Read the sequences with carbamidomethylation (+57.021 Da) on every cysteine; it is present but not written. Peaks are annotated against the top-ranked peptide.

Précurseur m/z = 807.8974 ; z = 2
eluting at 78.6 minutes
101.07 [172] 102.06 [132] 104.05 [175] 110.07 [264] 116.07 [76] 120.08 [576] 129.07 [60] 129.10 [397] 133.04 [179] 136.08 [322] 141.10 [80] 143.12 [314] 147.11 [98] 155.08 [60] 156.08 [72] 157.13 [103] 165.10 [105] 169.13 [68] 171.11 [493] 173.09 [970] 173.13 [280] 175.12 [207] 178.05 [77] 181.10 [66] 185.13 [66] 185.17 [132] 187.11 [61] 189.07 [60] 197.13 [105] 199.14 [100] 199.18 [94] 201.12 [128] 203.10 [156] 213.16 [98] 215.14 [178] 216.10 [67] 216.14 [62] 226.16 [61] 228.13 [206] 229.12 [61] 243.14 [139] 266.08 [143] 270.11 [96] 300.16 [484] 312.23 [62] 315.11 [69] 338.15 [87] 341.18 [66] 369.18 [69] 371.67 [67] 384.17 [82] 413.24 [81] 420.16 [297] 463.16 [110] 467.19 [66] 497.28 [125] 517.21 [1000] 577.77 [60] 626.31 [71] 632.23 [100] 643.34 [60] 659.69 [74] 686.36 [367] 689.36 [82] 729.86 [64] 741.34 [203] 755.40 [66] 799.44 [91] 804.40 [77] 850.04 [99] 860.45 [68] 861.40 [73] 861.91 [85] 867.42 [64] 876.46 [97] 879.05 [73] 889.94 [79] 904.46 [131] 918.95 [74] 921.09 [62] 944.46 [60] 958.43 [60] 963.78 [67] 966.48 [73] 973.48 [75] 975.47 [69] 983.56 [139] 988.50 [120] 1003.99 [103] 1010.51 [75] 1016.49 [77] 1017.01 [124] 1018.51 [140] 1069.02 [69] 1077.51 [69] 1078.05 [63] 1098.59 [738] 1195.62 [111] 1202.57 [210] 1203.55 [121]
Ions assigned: 266.08: y2+ +CS, 420.16: y4+ +PG, 517.21: y5+ +P, 632.23: y6+ +D, 958.43: y9+ +RAV, 1202.57: y11+ +PF, 171.11: b2+ +AV, 300.16: b3+ +E, 413.24: b4+ +L, 983.56: b9+, 1098.59: b10+ +D, 143.12: a2+, 315.11: int(PGC), 686.36: int(PFRAVD), 102.06: imm. E, 120.08: imm. F, 133.04: imm. C(cam)
Matches: {"AVELPFRAVDPPGCS": 0.90}
PTMs: only the fixed ones
Elemental formula: C71H111N19O22S
Matched intensity: 36%
Bond coverage: 8 of 14
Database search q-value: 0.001
Observed mass: 1613.780 Da
Specificity: one end was not made by the enzyme
Residues whose order the peaks leave open: A1-V2, P5-F6, R7-V9, P12-G13, C14-S15

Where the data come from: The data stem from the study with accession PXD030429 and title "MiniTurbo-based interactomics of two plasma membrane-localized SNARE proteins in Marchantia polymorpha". Species: Marchantia polymorpha. Digestion protease: trypsin. Fragmentation was carried out by HCD, with Q Exactive as the instrument.